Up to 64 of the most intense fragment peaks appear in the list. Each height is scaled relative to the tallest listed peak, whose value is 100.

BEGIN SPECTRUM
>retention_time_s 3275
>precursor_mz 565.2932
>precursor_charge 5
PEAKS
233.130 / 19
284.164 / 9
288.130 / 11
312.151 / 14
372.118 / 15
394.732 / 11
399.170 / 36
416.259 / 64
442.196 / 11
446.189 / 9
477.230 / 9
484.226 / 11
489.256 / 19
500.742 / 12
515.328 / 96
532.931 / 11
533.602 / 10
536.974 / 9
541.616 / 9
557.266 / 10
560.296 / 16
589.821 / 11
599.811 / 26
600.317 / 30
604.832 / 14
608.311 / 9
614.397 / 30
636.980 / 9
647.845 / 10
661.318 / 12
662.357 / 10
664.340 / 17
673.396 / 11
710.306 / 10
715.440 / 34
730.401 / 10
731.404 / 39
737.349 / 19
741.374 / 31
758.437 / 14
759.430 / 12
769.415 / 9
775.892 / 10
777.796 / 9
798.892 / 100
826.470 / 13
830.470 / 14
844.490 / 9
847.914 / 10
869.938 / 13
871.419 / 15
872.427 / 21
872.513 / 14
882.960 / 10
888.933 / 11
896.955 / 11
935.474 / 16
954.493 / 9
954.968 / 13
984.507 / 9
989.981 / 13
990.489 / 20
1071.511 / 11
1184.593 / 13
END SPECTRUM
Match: FQHLHGRPPQPWDPVDAETVVGLAR, 0.90
Precursor mass error: -4.1 ppm
Matched intensity: 45%
Organism: Homo sapiens
Observed mass: 2821.430 Da
Order not fixed by the main ion series: F1-Q10, P11-W12, P14-V15, D16-A17, G22-R25
What each peak is: y4 = 416.259 | y5 = 515.328 | b13^3 = 532.931 | b10^2 = 599.811 | b10^2+i = 600.317 | y12-H2O^2 = 604.832 | y6 = 614.397 | int PWDPVD = 710.306 | y7 = 715.440 | b12^2 = 741.374 | b13^2 = 798.892 | y8-H2O = 826.470 | y8 = 844.490 | b15^2 = 896.955 | b17^2 = 989.981 | b17^2+i = 990.489

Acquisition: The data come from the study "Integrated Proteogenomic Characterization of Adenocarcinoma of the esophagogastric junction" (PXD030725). Sample organism: Homo sapiens. Conditions of this sample: material: esophagogastric junction tissue. The proteins underwent trypsin digestion. The instrument used was autoflex.